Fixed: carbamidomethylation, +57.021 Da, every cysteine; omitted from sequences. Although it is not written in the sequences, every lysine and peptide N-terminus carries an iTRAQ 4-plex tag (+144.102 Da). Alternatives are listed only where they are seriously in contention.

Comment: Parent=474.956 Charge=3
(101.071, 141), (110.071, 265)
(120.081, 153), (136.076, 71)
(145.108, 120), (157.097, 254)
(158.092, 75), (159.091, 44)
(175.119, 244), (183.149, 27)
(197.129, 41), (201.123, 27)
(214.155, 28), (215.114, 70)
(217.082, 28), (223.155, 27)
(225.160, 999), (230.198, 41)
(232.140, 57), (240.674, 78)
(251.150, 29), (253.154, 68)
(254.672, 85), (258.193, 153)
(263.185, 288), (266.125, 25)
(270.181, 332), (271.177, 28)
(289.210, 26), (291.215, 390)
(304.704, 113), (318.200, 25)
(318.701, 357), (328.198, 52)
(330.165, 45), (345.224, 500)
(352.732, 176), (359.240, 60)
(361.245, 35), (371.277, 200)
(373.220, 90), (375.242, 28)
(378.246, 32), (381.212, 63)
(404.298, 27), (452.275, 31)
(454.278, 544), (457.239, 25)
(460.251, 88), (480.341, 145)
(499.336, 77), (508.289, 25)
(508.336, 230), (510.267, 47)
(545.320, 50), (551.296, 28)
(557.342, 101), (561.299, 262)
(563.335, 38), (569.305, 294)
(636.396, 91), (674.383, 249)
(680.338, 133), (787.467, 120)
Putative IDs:
* LIHQLLTDIGR - secure
PTMs: only the fixed ones
Theoretical neutral mass: 1421.8476 Da
Share of listed intensity explained: 42%
Bond coverage: 10 of 10
Taxon: Mus musculus
Precursor neutral mass: 1421.846 Da
Fragment matches:
immonium Q: 101.071
immonium H: 110.071
cleaved tag: 145.108
y1-NH3: 158.092
y1: 175.119
y2-NH3: 215.114
a1: 230.198
y2: 232.140
b3^2+: 254.672
b1: 258.193
b4^2+: 318.701
y3-NH3: 328.198
internal-LTD: 330.165
y3: 345.224
b2: 371.277
b5^2+: 375.242
y4: 460.251
a3: 480.341
b3: 508.336
y5: 561.299
b4: 636.396
y6: 674.383
y7: 787.467

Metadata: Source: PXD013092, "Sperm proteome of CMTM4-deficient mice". Sample from Mus musculus. Recorded for this sample: material: sperm; itraq mix: Cmtm4 knockout and wild type. Protease: trypsin. MS instrument: Q Exactive.